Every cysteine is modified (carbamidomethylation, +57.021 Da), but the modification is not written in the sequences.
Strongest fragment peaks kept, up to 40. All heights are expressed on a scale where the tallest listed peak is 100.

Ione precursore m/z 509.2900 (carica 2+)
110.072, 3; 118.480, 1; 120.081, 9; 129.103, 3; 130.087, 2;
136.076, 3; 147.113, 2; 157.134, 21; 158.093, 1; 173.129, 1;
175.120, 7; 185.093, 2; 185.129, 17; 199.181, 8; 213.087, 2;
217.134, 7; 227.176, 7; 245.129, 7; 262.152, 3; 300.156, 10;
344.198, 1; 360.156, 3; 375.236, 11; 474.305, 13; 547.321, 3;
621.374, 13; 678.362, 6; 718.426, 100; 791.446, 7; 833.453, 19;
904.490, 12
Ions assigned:
mz,ion
175.12,y1+ +R
262.15,y2+ +S
375.24,y3+ +L
474.31,y4+ +V
621.37,y5+ +F
718.43,y6+ +P
833.45,y7+ +D
904.49,y8+ +A
185.13,b2+ +IA
300.16,b3+ +D
158.09,y1-NH3+
157.13,a2+
185.09,internal DP-CO
213.09,internal DP
217.13,internal PF-CO
245.13,internal PF
344.20,internal PFV
360.16,internal DPF
120.08,F immonium
Call: IADPFVLSR
Conf.: 99%
Molecular formula: C47H76N12O13; Monoisotopic mass: 1016.5655 Da; Backbone bonds with an ion: 8 of 8; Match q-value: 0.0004; Protein: Zinc finger X-chromosomal protein (Zfx, P17012); Precursor neutral mass: 1016.565 Da

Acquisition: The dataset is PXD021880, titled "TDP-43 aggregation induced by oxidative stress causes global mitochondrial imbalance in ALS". The sample under study is from Mus musculus. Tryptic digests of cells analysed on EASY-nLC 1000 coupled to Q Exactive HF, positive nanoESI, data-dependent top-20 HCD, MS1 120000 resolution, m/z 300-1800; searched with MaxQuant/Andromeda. Protein cleavage by trypsin. Tandem mass spectra were obtained on Q Exactive HF. Multiply charged fragments may be listed at their singly charged m/z, since the data were charge-deconvoluted.